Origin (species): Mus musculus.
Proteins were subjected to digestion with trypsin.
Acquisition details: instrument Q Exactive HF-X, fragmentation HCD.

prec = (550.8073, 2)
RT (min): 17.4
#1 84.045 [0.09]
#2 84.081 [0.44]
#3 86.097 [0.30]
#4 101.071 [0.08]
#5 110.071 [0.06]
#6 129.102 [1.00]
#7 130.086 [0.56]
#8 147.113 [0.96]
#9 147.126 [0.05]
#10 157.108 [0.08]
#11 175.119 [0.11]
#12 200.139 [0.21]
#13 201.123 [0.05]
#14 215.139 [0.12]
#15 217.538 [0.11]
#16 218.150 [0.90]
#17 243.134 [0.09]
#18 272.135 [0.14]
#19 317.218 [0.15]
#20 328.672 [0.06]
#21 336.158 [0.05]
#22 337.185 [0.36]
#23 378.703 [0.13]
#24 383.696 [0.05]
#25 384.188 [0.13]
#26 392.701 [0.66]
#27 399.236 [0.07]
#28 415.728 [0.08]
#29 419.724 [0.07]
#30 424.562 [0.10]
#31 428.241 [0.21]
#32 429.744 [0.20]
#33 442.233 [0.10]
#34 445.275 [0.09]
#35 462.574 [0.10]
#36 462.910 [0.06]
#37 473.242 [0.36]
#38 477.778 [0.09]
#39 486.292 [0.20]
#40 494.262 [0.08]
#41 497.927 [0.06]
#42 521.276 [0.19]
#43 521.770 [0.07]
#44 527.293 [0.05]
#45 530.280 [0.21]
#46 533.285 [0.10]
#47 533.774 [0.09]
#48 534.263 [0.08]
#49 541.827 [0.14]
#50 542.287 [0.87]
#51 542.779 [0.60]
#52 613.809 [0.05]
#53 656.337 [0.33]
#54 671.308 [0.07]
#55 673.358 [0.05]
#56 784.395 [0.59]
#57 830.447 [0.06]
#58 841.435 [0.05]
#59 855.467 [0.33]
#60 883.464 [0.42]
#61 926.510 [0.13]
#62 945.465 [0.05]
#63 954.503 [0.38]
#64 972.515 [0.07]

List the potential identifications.
IERQEQVAK
Estimated confidence: very high, 99%
Not ruled out: none close

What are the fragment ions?
y1 = 147.113 | y2 = 218.150 | y3 = 317.218 | y4 = 445.275 | y7^2 = 429.744 | y8^2 = 494.262 | b2 = 243.134 | b3 = 399.236 | b4 = 527.293 | b5 = 656.337 | b5^2 = 328.672 | b6 = 784.395 | b6^2 = 392.701 | b7 = 883.464 | b7^2 = 442.233 | b8 = 954.503 | y1-H2O = 129.102 | y1-NH3 = 130.086 | y2-H2O = 200.139 | y2-NH3 = 201.123 | b6-H2O^2 = 383.696 | b6-NH3^2 = 384.188 | a2 = 215.139 | a7 = 855.467 | a8 = 926.510 | E-H2O immonium = 84.045 | K-NH3 immonium = 84.081 | L/I immonium = 86.097 | Q immonium = 101.071

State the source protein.
E3 ubiquitin-protein ligase TRIM56 (Trim56, Q80VI1), residues 295 to 303.

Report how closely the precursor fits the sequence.
Computed m/z 550.8066, giving +1.3 ppm error.

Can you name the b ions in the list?
b2, b3, b4, b5, b6, b7 and b8.